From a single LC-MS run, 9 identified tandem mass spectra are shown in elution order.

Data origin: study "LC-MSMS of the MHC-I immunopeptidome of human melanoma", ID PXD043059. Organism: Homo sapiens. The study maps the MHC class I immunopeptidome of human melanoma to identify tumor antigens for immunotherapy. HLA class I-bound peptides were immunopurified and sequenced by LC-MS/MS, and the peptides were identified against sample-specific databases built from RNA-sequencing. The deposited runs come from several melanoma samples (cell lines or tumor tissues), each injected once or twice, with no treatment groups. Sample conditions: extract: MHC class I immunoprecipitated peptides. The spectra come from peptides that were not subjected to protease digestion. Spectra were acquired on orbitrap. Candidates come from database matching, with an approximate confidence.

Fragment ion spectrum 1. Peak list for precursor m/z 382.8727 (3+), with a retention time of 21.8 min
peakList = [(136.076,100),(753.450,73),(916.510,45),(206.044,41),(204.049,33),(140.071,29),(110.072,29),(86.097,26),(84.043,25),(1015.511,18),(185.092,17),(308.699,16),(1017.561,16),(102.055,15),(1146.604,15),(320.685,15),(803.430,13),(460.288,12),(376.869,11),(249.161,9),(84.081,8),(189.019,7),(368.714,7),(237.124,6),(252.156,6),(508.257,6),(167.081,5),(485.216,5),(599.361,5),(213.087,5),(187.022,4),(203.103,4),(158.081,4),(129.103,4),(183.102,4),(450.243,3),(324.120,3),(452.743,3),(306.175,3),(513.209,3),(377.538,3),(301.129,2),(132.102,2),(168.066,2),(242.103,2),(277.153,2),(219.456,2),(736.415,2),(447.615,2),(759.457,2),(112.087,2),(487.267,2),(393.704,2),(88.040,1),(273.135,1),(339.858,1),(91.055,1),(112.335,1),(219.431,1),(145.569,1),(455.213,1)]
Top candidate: ETYHRTRAL [99%]
Elemental formula: C49H79N17O15 | Source protein: ATPase family AAA domain-containing protein 2 (ATAD2, Q6PL18) | Position in protein: 66-74 | Observed mass: 1145.596 Da
Peak identities:
- Imm-Y, 136.076
- y_6, 753.450
- y_7, 916.510
- Imm-H, 110.072
- Imm-L/I, 86.097
- b_8, 1015.511
- y_5 2+, 308.699
- y_8, 1017.561
- a_1, 102.055
- parent, 1146.604
- y_4, 460.288
- parent-H2O 3+, 376.869
- y_6-NH3 2+, 368.714
- b_8 2+, 508.257
- y_5-NH3, 599.361
- b_2-H2O, 213.087
- a_2, 203.103
- y_7-NH3 2+, 450.243
- y_7 3+, 306.175
- b_4-H2O, 513.209
- internal YH, 301.129
- y_1, 132.102
- y_6-NH3, 736.415
- Imm-R-NH3, 112.087
- internal YH-CO, 273.135
- y_8 3+, 339.858

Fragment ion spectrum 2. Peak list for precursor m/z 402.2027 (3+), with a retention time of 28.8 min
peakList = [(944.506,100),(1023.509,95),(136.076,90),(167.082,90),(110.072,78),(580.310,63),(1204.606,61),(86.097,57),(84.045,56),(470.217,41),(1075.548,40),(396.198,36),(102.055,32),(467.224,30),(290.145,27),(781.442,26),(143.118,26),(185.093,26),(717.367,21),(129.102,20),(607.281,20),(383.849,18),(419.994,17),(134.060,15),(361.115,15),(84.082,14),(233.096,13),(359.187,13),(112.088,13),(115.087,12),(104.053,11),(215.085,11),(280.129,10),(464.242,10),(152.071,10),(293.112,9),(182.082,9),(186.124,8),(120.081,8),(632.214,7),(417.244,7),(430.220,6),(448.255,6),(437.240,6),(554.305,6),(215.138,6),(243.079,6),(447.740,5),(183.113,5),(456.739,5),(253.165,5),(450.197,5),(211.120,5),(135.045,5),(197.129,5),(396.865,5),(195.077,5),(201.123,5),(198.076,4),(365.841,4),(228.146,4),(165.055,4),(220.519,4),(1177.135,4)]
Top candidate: EMARHLREY [99%]
Elemental formula: C51H81N17O15S | Observed mass: 1203.586 Da
Peak identities:
- y_7, 944.506
- b_8, 1023.509
- Imm-Y, 136.076
- Imm-H, 110.072
- y_4, 580.310
- Imm-L/I, 86.097
- Imm-E-H2O, 84.045
- b_4-H2O, 470.217
- y_8, 1075.548
- parent-H2O 3+, 396.198
- a_1, 102.055
- y_3, 467.224
- y_5, 717.367
- b_5-H2O, 607.281
- a_2, 233.096
- y_5 2+, 359.187
- Imm-R-NH3, 112.088
- Imm-M, 104.053
- y_7-NH3 2+, 464.242
- y_2-H2O, 293.112
- y_1, 182.082
- y_6 2+, 437.240
- b_2-H2O, 243.079
- b_7 2+, 447.740
- y_3-NH3, 450.197
- internal AR, 228.146

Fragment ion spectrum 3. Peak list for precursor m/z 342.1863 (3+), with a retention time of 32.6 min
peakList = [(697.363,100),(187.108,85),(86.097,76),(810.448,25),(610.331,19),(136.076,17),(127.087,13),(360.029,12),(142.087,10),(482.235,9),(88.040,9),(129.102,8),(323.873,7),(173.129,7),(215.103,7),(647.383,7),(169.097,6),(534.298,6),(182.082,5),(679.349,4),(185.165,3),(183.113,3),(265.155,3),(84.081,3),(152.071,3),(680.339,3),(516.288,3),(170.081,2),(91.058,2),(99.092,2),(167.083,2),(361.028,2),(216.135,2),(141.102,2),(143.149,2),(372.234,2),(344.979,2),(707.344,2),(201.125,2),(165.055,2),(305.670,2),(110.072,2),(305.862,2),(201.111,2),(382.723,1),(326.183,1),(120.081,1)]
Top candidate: DVISKRSGY [99%]
Elemental formula: C44H73N13O15 | Source protein: Coenzyme Q-binding protein COQ10 homolog B, mitochondrial (COQ10B, Q9H8M1) | Position in protein: 112-120 | Observed mass: 1023.537 Da
Peak identities:
- y_6, 697.363
- a_2, 187.108
- Imm-L/I, 86.097
- y_7, 810.448
- y_5, 610.331
- Imm-Y, 136.076
- y_4, 482.235
- a_1, 88.040
- internal IS-CO, 173.129
- b_2, 215.103
- y_1, 182.082
- y_6-H2O, 679.349
- internal IS-H2O, 183.113
- Imm-K-NH3, 84.081
- y_6-NH3, 680.339
- internal SK, 216.135
- internal SKR, 372.234
- internal IS, 201.125
- y_5 2+, 305.670

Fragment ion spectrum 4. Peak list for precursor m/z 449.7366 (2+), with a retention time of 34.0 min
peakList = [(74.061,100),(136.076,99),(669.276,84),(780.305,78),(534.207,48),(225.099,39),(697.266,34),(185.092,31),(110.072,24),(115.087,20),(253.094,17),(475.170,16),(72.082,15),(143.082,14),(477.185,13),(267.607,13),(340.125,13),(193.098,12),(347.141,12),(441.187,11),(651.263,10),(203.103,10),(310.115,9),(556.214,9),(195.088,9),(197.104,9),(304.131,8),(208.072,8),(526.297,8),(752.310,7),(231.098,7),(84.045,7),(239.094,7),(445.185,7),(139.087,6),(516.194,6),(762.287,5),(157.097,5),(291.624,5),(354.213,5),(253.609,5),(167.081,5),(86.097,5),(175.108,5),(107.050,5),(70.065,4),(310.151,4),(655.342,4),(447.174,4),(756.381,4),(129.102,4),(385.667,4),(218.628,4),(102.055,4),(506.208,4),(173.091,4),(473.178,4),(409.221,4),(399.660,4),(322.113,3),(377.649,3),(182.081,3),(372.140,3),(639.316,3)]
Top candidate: AATEATHVV [90%]
Elemental formula: C38H63N11O14 | Source protein: Cyclic AMP-dependent transcription factor ATF-6 alpha (ATF6, P18850) | Position in protein: 654-662 | Observed mass: 897.459 Da
Peak identities:
- Imm-T, 74.061
- Imm-H, 110.072
- a_2, 115.087
- Imm-V, 72.082
- b_2, 143.082
- y_5, 526.297
- Imm-E-H2O, 84.045
- y_3, 354.213
- y_6, 655.342
- y_7, 756.381
- Imm-E, 102.055

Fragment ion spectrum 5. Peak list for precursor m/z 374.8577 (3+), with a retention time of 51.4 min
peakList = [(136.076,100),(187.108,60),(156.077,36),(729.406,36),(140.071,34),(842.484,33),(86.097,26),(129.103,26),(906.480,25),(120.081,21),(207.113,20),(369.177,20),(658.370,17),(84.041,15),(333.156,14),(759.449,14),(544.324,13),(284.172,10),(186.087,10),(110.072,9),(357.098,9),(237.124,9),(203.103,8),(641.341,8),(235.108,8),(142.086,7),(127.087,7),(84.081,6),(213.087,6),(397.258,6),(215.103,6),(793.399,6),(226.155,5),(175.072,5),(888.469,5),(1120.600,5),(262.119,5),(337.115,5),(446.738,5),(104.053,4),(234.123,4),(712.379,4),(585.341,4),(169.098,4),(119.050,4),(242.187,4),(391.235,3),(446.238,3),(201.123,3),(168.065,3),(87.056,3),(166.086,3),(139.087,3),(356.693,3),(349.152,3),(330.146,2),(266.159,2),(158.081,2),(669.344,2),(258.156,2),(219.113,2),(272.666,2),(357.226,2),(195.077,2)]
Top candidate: ETYANFIKH [99%]
Elemental formula: C52H75N13O15 | Source protein: Atlastin-2 (ATL2, Q8NHH9) | Position in protein: 454-462 | Observed mass: 1121.551 Da
Peak identities:
- Imm-Y, 136.076
- y_1, 156.077
- y_6, 729.406
- Imm-L/I, 86.097
- Imm-F, 120.081
- internal YA-CO, 207.113
- y_5, 658.370
- internal ANF, 333.156
- y_4, 544.324
- y_2, 284.172
- internal AN, 186.087
- Imm-H, 110.072
- a_2, 203.103
- y_5-NH3, 641.341
- internal YA, 235.108
- Imm-K-NH3, 84.081
- b_2-H2O, 213.087
- y_3, 397.258
- internal NF, 262.119
- y_7 2+, 446.738
- internal NF-CO, 234.123
- y_6-NH3, 712.379
- internal IK, 242.187
- internal ANFI, 446.238
- Imm-N, 87.056
- y_6-NH3 2+, 356.693
- internal YAN, 349.152
- y_2-H2O, 266.159
- y_4 2+, 272.666

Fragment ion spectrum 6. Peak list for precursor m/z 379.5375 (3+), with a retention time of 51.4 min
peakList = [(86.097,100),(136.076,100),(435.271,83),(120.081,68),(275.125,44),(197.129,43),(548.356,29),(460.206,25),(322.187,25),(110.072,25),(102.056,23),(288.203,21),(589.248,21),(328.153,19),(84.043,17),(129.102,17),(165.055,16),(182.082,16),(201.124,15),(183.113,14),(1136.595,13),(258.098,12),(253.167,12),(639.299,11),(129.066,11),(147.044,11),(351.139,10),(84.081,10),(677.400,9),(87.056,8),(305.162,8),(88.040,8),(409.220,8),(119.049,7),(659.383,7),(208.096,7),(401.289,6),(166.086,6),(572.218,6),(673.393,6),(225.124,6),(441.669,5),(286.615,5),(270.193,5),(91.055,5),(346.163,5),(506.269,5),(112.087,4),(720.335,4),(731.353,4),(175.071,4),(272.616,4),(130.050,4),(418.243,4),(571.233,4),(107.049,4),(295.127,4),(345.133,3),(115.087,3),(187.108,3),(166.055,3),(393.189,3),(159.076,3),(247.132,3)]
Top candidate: HHANELIRF [99%]
Elemental formula: C51H77N17O13 | Source protein: Meiosis regulator and mRNA stability factor 1 (MARF1, Q9Y4F3) | Position in protein: 484-492 | Observed mass: 1135.591 Da
Peak identities:
- Imm-L/I, 86.097
- y_3, 435.271
- Imm-F, 120.081
- b_2, 275.125
- y_4, 548.356
- b_4, 460.206
- y_2, 322.187
- Imm-H, 110.072
- Imm-E, 102.056
- b_5, 589.248
- b_3-H2O, 328.153
- parent, 1136.595
- y_5, 677.400
- Imm-N, 87.056
- y_2-NH3, 305.162
- y_5-H2O, 659.383
- y_1, 166.086
- b_5-NH3, 572.218
- b_5-NH3 2+, 286.615
- internal IR, 270.193
- b_3, 346.163
- Imm-R-NH3, 112.087
- y_3-NH3, 418.243
- b_5-H2O, 571.233
- b_5 2+, 295.127
- a_2, 247.132

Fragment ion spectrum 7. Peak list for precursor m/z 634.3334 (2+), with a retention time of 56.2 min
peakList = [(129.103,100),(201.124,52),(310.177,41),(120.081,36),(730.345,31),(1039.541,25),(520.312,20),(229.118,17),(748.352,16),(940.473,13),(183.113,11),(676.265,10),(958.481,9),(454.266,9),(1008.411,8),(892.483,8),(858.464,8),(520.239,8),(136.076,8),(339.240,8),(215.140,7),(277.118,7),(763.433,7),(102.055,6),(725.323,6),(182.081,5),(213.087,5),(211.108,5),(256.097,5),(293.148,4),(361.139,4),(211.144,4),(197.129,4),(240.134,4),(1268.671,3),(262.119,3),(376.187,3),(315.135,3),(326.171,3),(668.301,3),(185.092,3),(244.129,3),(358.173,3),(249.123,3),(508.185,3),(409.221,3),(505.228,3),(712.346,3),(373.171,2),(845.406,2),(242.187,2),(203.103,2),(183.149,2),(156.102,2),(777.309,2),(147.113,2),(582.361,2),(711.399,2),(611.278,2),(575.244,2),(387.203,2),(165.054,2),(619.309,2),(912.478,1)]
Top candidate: EVFEKDPIKY [99%]
Elemental formula: C60H90N12O18 | Source protein: Protein arginine N-methyltransferase 5 (PRMT5, O14744) | Position in protein: 325-334 | Observed mass: 1266.652 Da
Peak identities:
- a_2, 201.124
- y_2, 310.177
- Imm-F, 120.081
- b_6-H2O, 730.345
- y_8, 1039.541
- y_4, 520.312
- b_2, 229.118
- b_6, 748.352
- b_8-H2O, 940.473
- b_8, 958.481
- internal KDPI, 454.266
- y_7, 892.483
- internal FEKD, 520.239
- Imm-Y, 136.076
- internal PIK, 339.240
- internal FE, 277.118
- y_6, 763.433
- a_1, 102.055
- y_1, 182.081
- internal DP, 213.087
- b_2-H2O, 211.108
- y_2-NH3, 293.148
- internal PI, 211.144
- b_3, 376.187
- internal DPI, 326.171
- internal DP-CO, 185.092
- internal KD, 244.129
- b_3-H2O, 358.173
- internal FE-CO, 249.123
- b_4, 505.228
- internal EKD, 373.171
- b_7, 845.406
- internal IK, 242.187
- internal PI-CO, 183.149

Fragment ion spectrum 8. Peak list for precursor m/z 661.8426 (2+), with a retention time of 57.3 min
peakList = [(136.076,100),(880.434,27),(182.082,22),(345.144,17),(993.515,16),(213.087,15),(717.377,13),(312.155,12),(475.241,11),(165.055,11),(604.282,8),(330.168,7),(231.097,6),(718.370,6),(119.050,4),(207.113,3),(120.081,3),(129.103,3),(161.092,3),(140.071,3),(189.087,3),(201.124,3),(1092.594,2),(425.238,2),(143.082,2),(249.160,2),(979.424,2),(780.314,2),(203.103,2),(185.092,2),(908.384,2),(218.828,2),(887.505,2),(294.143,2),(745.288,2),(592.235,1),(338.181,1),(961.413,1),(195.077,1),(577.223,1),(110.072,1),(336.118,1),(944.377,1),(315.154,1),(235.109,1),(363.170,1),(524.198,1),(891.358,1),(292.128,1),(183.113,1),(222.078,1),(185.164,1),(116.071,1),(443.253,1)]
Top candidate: ETVLYIEHRY [99%]
Elemental formula: C61H91N15O18 | Source protein: Zinc finger protein 574 (ZNF574, Q6ZN55) | Position in protein: 7-16 | Observed mass: 1321.671 Da
Peak identities:
- Imm-Y, 136.076
- y_6, 880.434
- y_1, 182.082
- y_7, 993.515
- b_2-H2O, 213.087
- y_5, 717.377
- b_3-H2O, 312.155
- y_3, 475.241
- y_4, 604.282
- b_3, 330.168
- b_2, 231.097
- internal TV, 201.124
- y_8, 1092.594
- b_4-H2O, 425.238
- a_2, 203.103
- y_2, 338.181
- Imm-H, 110.072
- internal TV-H2O, 183.113
- b_4, 443.253

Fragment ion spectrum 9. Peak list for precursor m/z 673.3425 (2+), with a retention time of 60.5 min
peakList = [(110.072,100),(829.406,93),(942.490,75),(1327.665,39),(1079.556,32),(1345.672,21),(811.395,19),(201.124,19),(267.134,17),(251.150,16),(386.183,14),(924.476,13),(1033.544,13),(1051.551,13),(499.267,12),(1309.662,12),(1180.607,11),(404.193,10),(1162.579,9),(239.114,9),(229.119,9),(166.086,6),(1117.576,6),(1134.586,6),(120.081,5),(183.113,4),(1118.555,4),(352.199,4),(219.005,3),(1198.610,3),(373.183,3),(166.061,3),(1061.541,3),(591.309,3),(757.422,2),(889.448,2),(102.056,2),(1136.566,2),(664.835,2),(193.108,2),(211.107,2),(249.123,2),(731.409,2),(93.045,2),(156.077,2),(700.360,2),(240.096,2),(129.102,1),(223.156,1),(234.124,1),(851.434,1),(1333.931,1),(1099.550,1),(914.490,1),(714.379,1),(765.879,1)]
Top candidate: EVLDRTDIHTF [99%]
Elemental formula: C59H92N16O20 | Source protein: 17-beta-hydroxysteroid dehydrogenase type 1 (HSD17B1, P14061) | Position in protein: 203-213 | Observed mass: 1344.670 Da
Peak identities:
- Imm-H, 110.072
- b_7, 829.406
- b_8, 942.490
- b_9, 1079.556
- parent, 1345.672
- b_7-H2O, 811.395
- a_2, 201.124
- y_2, 267.134
- internal IH, 251.150
- y_3-H2O, 386.183
- b_8-H2O, 924.476
- a_9, 1051.551
- y_4-H2O, 499.267
- b_10, 1180.607
- y_3, 404.193
- b_10-H2O, 1162.579
- internal HT, 239.114
- b_2, 229.119
- y_1, 166.086
- Imm-F, 120.081
- internal IHT, 352.199
- internal DRT, 373.183
- b_9-H2O, 1061.541
- y_7, 889.448
- a_1, 102.056
- parent-NH3 2+, 664.835
- b_2-H2O, 211.107
- y_2-H2O, 249.123
- internal IH-CO, 223.156
- y_9-H2O, 1099.550
- a_8, 914.490
- b_6, 714.379